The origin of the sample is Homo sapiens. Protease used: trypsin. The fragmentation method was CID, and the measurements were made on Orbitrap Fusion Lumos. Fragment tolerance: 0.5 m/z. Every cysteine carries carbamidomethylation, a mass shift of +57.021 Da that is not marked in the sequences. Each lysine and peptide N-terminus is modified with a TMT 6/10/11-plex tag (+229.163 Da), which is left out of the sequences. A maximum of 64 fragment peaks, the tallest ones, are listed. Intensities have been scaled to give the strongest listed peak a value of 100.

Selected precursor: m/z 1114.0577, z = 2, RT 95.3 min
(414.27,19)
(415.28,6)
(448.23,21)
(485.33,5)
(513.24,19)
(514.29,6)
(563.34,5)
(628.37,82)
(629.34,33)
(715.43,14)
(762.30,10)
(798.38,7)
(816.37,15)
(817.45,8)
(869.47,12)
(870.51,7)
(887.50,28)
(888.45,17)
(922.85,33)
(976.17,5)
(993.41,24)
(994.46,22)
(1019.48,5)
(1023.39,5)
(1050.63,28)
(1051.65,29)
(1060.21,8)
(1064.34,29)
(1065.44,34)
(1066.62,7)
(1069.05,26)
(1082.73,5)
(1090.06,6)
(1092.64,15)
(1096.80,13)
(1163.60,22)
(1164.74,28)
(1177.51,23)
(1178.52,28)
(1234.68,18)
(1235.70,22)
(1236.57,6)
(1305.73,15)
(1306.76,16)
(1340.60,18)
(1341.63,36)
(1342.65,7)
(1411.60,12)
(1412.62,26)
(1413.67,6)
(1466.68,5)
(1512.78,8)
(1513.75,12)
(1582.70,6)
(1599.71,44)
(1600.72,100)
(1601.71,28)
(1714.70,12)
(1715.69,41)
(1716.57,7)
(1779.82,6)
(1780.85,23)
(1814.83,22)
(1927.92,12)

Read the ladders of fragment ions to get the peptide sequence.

Precursor at m/z 1114.0577 and 2+, hence neutral mass 2226.101 Da.

y ladder, read from the C-terminal end, beginning with water plus a proton (19.018):
y 448.23: +429.21 = unidentified residues
y 563.34: +115.11 = D
y 762.30: +198.96 = a gap that could be A + Q
y 993.41: +231.11 = a gap that could be A + C(+57.02)
y 1064.34: +70.93 = A
y 1177.51: +113.17 = L/I
y 1340.60: +163.09 = Y
y 1411.60: +71.00 = A
y 1512.78: +101.18 = T
y 1599.71: +86.93 = S
y 1714.70: +114.99 = D
End of the y ladder to MH+: 512.41 = a gap that could be P + W, after taking off the terminal +229.16

In the b series, reading runs from the N-terminus and begins at a proton (1.007):
b2 414.27: +413.26 = a gap that could be A + L/I, or P + S, after taking off the terminal +229.16
b3 513.24: +98.97 = V
b4 628.37: +115.13 = D
b5 715.43: +87.06 = S
b6 816.37: +100.94 = T
b7 887.50: +71.13 = A
b8 1050.63: +163.13 = Y
b9 1163.60: +112.97 = L/I
b10 1234.68: +71.08 = A
b11 1305.73: +71.05 = A
b 1779.82: +474.09 = unidentified residues
Taking water and the last b ion from MH+ leaves 429.28 = unidentified residues

Between the cleavages of b 1305.73 and y 762.30, by the precursor mass: 160.09 = C(+57.02)

Result: [gap 413.26]VDSTAYLAAC[gap 198.96]D[gap 429.21], incomplete where a mass is shown. Read L as L or I.

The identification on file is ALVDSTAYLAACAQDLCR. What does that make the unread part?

413.26 = [+229.1629]-AL (calculated 413.284)
198.96 = AQ (calculated 199.096)
429.21 = LC[+57.0215]R (calculated 429.216)
The peptide's calculated mass is 2226.098 Da.

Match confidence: almost certain
Ions assigned:
y3 448.23
y4 563.34
y6 762.30
y8 993.41
y9 1064.34
y10 1177.51
y11 1340.60
y12 1411.60
y13 1512.78
y14 1599.71
y15 1714.70
b2 414.27
b3 513.24
b4 628.37
b5 715.43
b6 816.37
b7 887.50
b8 1050.63
b9 1163.60
b10 1234.68
b11 1305.73
b15 1779.82
y14-NH3 1582.70
b6-H2O 798.38
b7-H2O 869.47
a3 485.33
b2 isotope 415.28
b3 isotope 514.29
b4 isotope 629.34
b6 isotope 817.45
b7 isotope 888.45
b11 isotope 1306.76